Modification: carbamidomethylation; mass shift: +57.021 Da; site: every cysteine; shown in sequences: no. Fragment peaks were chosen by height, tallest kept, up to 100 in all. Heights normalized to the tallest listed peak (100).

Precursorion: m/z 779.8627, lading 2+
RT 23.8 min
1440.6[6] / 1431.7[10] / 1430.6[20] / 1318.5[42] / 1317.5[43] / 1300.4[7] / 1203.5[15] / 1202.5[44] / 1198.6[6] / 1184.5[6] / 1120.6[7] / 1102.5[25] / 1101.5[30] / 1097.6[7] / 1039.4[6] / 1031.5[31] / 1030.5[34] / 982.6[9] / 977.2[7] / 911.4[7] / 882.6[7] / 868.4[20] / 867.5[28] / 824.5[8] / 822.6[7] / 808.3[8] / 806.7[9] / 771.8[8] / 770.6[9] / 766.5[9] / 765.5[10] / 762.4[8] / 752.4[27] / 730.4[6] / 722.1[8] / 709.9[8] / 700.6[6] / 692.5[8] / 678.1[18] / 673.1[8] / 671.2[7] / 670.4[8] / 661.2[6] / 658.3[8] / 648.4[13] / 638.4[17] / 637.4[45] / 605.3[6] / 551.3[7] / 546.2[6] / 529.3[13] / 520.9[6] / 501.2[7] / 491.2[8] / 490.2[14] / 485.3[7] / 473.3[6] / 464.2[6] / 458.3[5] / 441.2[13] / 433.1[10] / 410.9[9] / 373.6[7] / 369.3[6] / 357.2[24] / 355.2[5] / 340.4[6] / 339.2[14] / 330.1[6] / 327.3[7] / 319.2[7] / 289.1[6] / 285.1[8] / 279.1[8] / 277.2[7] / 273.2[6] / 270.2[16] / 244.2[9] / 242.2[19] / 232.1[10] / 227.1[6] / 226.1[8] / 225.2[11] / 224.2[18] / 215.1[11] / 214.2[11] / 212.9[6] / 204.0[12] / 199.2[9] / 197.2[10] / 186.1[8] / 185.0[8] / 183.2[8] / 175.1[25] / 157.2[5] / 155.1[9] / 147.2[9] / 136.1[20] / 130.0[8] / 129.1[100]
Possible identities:
#1 KLDTAYDDFGNSGR: 0.99
Mods: none | Formula: C66H99N19O25 | Monoisotopic mass: 1557.7059 Da | Error: +3.1 ppm | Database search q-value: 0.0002
Assignments: Y immonium 136.1; y1 175.1; a2 214.2; b2-H2O 224.2; y2 232.1; b2 242.2; y3 319.2; b3-H2O 339.2; b3 357.2; y4 433.1; b4-NH3 441.2; b4 458.3; y5-NH3 473.3; y5 490.2; b5 529.3; y10²⁺ 551.3; y6 637.4; y6 isotope 638.4; b6 692.5; y7 752.4; y8 867.5; y8 isotope 868.4; y9 1030.5; y10 1101.5; y10 isotope 1102.5; y11-H2O 1184.5; y11 1202.5; y11 isotope 1203.5; y12 1317.5; y12 isotope 1318.5; y13 1430.6; y13 isotope 1431.7

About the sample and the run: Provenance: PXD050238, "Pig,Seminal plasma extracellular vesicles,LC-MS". Biological source: Sus scrofa domesticus. Digestion was done with trypsin. Spectra were acquired by HCD fragmentation; the instrument was Orbitrap Fusion. Fragment tolerance: 0.5 m/z.